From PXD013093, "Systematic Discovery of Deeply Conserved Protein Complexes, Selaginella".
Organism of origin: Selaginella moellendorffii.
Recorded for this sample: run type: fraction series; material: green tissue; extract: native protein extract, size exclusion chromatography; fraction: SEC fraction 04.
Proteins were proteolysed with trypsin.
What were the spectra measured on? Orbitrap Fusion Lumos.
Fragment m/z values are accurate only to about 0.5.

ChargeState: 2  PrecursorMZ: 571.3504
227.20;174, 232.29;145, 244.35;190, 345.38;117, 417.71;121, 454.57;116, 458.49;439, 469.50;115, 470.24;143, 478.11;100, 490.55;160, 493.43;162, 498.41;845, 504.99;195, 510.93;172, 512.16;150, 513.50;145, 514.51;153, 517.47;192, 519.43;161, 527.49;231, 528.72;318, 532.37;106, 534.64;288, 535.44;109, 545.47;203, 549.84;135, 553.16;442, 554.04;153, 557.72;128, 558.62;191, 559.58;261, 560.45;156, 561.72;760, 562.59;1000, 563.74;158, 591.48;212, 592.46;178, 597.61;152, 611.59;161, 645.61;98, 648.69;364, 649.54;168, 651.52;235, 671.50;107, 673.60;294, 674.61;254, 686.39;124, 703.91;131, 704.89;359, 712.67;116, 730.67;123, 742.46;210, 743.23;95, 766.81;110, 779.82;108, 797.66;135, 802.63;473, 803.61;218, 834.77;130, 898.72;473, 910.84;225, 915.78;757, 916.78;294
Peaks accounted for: 227.20 b2; 232.29 y2; 345.38 y3; 458.49 y4; 469.50 b4; 527.49 y5-H2O; 545.47 y5; 562.59 precursor-H2O^2+; 597.61 b5; 673.60 y6; 797.66 b7; 802.63 y7; 803.61 y7 13C; 898.72 y8-NH3; 915.78 y8; 916.78 y8 13C
Possible identities: {"LLIEQSILGR": 0.99}
Modified residues: none | Chemical formula: C51H92N14O15 | Theoretical neutral mass: 1140.6867 Da | Precursor mass error: -0.4 ppm | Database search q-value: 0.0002 | Observed mass: 1140.686 Da | Order not fixed by the main ion series: G9-R10